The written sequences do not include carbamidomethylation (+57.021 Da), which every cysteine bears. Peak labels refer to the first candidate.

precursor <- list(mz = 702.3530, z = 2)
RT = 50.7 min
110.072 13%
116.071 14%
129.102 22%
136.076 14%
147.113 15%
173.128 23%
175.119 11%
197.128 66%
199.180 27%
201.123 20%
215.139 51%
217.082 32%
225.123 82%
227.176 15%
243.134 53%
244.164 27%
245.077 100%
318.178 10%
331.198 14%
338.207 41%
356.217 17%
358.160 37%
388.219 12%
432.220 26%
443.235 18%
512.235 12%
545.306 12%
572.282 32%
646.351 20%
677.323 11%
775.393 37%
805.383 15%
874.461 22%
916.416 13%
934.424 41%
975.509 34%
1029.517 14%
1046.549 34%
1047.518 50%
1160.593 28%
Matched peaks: y(1)-H2O at 129.10, y(1) at 147.11, a(2) at 217.08, b(2) at 245.08, y(3) at 318.18, b(3) at 358.16, y(4) at 432.22, b(5)-H2O at 512.24, y(5) at 545.31, y(6) at 646.35, y(7) at 775.39, y(8) at 874.46, y(9) at 975.51, y(10)-NH3 at 1029.52, y(10) at 1046.55
Interpretation: DEIATVETINNGK (confidence 99%)
Mods: none; Chemical formula: C58H98N16O24; Calculated monoisotopic mass: 1402.6940 Da; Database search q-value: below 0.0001; Protein's organism: Mus musculus; Neutral mass: 1402.691 Da; Residues whose order the peaks leave open: D1-E2, N11-G12

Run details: Sample organism: Mus musculus. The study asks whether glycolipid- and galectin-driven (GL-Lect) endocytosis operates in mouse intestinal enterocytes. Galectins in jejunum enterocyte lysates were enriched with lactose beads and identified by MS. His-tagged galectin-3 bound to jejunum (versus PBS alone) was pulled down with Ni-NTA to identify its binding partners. Sample conditions: strain: C57BL/6; material: jejunum enterocytes. Protease used: trypsin. Fragmentation = HCD.